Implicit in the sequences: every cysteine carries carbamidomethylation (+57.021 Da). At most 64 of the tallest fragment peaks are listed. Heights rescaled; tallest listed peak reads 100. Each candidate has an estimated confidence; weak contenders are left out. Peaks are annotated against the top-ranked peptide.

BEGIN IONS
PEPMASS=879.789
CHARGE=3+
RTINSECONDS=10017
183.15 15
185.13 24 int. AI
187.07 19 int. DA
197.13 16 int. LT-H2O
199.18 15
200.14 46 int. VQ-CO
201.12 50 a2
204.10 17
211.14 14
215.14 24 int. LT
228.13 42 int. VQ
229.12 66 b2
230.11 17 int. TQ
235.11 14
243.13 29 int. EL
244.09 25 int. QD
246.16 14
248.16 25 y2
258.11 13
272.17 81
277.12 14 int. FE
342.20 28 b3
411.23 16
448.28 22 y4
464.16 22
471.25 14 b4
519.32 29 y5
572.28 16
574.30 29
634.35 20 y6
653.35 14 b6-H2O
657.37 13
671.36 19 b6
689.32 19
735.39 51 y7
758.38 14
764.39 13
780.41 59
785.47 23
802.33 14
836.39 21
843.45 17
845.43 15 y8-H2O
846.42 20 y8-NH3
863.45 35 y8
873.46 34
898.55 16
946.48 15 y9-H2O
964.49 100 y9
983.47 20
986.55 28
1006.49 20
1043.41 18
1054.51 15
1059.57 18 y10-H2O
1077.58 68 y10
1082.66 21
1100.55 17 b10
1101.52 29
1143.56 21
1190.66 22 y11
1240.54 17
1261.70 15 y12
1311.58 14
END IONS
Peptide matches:
1. VELESLSVQDFEAILTQTDASLTK [almost certain, 99%]
PTMs: none
Monoisotopic mass: 2636.3433 Da
Backbone bonds with an ion: 15 of 23
Source protein: ATP-dependent protease ATPase subunit HslU (hslU, Q1LS58)
Protein positions: 326-349
Protein's organism: Cupriavidus metallidurans
Observed mass: 2636.345 Da

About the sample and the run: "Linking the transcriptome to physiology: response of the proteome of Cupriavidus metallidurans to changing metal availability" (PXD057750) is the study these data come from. The sample was obtained from Cupriavidus metallidurans CH34. Experimental condition: medium: Tris-buffered mineral salt medium with sodium gluconate. Digestion protease: trypsin. Instrument and fragmentation method: Orbitrap Exploris 480, HCD.